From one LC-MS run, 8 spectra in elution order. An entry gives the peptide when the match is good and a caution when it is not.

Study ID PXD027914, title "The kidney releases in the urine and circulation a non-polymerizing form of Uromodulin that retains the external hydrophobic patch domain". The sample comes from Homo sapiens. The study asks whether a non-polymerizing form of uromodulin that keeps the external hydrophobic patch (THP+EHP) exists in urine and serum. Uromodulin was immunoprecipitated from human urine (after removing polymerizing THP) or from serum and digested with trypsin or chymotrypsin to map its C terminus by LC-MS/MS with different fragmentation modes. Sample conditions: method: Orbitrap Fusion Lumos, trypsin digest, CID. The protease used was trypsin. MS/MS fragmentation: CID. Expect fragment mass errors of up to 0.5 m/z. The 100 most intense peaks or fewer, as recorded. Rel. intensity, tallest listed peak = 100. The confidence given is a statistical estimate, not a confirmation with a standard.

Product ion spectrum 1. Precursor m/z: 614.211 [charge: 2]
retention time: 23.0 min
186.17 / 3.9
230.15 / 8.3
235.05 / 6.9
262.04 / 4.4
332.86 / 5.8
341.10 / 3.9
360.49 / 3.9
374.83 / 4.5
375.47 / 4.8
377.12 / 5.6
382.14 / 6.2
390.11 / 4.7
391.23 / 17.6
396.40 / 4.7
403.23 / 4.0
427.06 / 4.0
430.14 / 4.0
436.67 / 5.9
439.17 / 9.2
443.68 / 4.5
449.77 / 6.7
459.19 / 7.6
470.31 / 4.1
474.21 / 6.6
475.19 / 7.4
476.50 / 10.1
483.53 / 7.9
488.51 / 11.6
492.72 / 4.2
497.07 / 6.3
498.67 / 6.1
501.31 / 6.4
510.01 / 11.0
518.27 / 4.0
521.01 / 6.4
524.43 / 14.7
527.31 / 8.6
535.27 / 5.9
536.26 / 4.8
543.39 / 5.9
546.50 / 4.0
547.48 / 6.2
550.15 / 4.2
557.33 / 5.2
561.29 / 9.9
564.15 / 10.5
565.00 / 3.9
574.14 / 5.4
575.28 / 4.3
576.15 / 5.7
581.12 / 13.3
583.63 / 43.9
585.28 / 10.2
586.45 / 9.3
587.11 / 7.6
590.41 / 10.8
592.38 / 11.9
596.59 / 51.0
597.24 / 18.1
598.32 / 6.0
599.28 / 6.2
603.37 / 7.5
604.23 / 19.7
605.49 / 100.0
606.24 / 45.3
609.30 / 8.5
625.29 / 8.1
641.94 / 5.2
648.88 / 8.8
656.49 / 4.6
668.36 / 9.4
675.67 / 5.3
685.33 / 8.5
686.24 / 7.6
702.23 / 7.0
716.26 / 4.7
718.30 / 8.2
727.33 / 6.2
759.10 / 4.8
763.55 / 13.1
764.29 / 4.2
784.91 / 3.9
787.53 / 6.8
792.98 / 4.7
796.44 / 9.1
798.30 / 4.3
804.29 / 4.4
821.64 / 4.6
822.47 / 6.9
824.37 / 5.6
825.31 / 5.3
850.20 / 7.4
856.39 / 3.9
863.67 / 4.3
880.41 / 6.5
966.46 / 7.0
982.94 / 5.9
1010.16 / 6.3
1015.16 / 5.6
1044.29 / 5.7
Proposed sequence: unknown

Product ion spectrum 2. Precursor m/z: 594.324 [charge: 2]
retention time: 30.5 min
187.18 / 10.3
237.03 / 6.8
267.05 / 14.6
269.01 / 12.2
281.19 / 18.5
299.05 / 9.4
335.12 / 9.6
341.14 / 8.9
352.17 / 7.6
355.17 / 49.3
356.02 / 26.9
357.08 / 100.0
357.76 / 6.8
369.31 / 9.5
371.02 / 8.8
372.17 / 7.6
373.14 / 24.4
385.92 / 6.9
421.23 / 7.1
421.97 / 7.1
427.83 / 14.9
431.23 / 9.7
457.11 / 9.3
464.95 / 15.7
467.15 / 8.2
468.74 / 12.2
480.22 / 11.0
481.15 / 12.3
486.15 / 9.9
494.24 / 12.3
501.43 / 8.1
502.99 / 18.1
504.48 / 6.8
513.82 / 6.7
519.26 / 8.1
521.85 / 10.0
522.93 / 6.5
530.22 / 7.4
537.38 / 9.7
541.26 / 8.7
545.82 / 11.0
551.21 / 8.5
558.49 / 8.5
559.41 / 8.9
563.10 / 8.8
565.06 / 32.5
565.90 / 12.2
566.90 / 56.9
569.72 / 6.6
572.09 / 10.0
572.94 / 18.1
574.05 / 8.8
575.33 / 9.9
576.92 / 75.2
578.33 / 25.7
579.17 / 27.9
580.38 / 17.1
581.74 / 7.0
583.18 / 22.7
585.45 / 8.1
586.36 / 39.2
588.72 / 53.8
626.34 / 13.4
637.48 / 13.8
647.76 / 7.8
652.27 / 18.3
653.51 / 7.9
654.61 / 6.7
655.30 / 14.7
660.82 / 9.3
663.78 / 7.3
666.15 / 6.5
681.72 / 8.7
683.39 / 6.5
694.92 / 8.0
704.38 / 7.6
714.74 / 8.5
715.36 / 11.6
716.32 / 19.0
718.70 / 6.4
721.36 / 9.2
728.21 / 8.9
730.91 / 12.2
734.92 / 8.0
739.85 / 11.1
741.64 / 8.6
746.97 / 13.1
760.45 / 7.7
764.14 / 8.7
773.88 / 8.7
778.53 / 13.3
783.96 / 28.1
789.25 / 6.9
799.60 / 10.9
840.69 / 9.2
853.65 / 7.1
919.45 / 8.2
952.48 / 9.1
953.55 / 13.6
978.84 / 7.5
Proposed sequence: unassigned

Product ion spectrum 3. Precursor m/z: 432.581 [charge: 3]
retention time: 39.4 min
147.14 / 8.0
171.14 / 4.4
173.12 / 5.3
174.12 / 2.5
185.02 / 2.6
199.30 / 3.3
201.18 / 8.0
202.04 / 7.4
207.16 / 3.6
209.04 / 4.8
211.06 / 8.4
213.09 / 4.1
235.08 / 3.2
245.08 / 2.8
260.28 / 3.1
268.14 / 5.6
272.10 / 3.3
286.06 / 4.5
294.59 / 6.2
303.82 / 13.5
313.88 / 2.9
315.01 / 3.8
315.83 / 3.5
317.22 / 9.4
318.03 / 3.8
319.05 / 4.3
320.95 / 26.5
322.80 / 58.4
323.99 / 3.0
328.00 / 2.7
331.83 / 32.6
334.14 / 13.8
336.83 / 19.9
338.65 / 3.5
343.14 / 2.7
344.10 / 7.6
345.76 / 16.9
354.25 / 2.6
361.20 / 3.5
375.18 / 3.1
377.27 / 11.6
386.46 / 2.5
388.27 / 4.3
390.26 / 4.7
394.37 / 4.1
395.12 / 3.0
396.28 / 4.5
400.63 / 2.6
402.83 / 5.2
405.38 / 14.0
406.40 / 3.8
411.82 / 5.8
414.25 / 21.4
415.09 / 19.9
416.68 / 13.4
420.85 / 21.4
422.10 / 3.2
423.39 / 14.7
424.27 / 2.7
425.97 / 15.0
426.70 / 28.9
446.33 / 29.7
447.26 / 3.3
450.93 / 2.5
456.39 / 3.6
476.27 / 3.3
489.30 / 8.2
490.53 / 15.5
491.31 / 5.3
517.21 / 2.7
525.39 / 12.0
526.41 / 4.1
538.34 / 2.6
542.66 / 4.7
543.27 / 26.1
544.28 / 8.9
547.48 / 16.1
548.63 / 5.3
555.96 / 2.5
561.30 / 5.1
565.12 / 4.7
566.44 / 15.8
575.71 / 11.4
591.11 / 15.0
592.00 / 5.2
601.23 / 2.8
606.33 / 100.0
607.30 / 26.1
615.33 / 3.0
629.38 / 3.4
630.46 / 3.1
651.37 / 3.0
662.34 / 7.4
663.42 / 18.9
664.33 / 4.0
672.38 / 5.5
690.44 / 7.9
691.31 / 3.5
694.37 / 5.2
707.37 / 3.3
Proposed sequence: unassigned

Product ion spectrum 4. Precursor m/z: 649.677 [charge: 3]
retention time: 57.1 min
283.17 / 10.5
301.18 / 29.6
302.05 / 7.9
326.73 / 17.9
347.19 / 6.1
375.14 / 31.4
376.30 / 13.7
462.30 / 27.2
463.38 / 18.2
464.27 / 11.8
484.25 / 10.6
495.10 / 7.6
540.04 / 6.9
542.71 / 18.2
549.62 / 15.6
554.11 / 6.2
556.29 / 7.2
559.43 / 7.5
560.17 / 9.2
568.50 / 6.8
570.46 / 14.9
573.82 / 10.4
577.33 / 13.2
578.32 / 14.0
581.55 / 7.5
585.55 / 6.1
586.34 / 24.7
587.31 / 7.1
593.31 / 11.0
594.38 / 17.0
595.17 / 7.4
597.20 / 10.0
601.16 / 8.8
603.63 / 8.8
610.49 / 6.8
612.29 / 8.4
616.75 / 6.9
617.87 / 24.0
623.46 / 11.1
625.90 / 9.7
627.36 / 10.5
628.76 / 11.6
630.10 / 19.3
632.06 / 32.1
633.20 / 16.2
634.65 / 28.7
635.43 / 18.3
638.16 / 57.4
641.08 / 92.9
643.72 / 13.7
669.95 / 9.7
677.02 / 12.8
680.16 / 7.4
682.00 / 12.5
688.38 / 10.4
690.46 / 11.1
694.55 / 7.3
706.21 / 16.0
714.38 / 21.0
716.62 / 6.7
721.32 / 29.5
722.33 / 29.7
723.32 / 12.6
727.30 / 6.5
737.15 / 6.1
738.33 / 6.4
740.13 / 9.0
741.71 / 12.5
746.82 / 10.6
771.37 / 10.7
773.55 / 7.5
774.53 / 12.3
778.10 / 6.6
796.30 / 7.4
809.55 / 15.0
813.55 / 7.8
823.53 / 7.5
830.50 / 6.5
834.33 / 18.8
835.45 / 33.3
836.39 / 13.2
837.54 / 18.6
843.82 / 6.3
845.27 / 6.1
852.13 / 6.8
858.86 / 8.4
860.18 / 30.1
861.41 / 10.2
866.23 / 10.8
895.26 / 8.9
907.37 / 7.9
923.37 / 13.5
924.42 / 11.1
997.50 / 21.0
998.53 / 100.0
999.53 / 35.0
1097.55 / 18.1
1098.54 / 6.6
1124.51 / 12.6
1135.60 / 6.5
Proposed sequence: no reliable match

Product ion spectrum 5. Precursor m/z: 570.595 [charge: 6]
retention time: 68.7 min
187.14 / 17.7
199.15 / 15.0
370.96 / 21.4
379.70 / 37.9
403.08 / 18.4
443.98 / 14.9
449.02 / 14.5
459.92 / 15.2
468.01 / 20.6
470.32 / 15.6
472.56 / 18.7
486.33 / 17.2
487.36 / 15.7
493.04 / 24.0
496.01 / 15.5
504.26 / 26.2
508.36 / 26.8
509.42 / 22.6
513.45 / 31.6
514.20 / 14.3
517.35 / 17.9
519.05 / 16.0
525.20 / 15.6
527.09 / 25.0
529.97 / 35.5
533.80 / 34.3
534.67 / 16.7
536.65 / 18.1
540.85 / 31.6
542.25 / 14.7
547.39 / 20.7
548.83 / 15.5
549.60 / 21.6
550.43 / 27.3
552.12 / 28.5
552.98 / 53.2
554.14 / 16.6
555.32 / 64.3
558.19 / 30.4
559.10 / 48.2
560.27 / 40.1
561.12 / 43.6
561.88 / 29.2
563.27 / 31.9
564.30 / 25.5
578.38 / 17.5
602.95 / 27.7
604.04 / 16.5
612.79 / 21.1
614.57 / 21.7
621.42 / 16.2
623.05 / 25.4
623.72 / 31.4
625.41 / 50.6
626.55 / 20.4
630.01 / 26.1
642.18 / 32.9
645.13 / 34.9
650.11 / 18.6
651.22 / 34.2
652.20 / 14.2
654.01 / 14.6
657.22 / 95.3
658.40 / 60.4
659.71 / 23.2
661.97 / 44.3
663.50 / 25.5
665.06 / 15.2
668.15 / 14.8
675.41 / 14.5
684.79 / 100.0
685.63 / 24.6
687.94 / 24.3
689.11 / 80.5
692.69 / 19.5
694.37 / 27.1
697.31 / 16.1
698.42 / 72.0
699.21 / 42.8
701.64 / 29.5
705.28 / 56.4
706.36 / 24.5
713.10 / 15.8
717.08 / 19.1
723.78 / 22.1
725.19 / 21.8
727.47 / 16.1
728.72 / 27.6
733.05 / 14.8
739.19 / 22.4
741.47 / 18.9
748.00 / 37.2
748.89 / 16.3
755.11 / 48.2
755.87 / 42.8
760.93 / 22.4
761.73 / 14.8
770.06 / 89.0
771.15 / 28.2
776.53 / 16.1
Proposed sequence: no reliable match

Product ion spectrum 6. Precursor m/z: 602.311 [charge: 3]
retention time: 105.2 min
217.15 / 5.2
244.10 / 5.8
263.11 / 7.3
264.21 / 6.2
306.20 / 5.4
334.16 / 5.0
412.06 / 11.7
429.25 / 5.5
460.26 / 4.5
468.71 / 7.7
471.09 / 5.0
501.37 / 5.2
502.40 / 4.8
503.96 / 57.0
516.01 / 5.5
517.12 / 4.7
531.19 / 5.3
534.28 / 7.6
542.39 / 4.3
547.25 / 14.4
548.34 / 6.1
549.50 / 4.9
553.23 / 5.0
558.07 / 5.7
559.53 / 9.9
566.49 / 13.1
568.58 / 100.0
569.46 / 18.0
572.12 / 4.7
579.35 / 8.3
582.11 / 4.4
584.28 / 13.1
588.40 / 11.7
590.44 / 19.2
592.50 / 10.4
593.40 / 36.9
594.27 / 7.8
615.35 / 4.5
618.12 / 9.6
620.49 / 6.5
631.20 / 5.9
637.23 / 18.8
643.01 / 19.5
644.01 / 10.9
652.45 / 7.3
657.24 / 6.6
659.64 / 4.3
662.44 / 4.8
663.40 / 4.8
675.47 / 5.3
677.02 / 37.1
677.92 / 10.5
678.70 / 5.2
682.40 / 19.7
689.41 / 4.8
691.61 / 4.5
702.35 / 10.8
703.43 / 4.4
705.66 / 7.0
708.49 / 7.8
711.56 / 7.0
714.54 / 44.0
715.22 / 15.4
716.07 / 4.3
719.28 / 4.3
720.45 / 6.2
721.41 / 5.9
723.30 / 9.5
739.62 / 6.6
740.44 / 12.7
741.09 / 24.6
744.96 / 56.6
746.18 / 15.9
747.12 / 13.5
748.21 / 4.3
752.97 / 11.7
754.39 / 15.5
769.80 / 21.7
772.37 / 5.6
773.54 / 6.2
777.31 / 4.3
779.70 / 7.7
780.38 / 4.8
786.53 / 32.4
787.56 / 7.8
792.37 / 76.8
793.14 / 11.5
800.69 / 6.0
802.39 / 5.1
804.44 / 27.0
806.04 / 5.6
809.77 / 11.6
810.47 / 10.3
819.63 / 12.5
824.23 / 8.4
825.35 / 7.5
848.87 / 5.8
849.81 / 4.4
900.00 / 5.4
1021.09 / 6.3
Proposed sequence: no confident match

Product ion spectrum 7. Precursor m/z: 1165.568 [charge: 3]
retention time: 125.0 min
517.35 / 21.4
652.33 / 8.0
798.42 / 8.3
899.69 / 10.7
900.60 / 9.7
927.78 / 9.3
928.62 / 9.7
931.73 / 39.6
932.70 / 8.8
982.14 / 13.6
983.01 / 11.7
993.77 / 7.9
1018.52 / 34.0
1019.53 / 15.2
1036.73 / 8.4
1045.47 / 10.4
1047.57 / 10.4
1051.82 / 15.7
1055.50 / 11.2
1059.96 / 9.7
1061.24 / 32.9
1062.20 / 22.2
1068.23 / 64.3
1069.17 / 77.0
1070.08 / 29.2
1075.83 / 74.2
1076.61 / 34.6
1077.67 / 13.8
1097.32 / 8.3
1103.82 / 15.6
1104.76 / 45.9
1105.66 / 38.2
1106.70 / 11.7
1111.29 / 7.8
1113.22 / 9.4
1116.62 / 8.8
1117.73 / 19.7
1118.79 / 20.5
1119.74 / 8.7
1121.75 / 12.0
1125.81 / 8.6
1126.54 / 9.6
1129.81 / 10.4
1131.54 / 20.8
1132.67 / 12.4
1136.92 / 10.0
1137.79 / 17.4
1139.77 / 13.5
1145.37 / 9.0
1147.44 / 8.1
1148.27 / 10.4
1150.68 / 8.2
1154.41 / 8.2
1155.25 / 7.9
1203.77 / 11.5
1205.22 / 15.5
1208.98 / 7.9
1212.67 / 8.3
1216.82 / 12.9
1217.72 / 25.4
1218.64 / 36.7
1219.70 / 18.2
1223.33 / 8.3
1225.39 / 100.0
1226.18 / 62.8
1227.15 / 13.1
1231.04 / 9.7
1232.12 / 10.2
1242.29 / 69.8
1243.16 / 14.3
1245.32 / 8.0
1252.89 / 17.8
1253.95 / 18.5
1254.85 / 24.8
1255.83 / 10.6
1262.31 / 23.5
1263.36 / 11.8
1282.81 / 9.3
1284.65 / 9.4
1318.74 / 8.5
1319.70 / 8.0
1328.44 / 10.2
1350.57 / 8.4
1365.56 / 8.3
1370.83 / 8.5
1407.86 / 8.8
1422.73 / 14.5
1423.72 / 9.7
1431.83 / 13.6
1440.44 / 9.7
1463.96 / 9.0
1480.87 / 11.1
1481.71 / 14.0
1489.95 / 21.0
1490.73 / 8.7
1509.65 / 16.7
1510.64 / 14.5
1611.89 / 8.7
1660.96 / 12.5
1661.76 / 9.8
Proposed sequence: none found

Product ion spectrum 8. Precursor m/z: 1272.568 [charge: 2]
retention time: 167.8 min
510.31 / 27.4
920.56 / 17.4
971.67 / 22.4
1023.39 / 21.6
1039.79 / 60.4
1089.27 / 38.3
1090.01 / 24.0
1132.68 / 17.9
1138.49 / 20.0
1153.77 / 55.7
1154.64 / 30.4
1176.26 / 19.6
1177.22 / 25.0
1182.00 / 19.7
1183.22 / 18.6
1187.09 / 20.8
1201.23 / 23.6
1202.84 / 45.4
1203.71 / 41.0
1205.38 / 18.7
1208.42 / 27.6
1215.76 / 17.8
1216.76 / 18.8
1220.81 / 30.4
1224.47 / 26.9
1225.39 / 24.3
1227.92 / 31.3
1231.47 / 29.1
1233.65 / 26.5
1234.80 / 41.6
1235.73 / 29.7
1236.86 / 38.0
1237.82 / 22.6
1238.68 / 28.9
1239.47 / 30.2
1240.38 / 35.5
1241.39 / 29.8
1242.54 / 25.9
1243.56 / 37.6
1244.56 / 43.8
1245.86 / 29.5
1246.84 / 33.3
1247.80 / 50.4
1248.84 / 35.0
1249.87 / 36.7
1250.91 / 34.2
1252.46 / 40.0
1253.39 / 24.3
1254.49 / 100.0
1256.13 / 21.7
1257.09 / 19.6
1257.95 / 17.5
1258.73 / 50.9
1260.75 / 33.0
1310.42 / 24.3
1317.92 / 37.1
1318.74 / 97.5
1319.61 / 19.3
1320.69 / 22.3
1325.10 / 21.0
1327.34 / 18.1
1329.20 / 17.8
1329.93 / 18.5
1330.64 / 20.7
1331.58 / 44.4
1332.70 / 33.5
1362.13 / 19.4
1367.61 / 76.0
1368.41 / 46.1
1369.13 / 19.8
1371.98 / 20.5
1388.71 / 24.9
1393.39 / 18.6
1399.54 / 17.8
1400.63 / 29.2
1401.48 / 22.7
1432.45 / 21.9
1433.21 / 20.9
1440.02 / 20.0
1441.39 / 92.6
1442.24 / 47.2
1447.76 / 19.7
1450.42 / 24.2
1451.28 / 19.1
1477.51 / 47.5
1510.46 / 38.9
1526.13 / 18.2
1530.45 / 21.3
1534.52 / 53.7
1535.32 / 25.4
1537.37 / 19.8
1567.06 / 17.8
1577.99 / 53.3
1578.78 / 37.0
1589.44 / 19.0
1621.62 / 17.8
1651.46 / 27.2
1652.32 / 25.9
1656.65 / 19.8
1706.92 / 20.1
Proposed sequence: GEGHC[Carbamidomethyl]FAELVLPGGPGWC[Carbamidomethyl]DLC[Carbamidomethyl]GR, probability 35%
Matched peaks:
- 1023.39: y8
- 1234.80: y11
- 1235.73: y11 M+1
- 1331.58: y12
- 1332.70: y12 M+1
- 1367.61: b13
- 1368.41: b13 M+1
- 1656.65: y15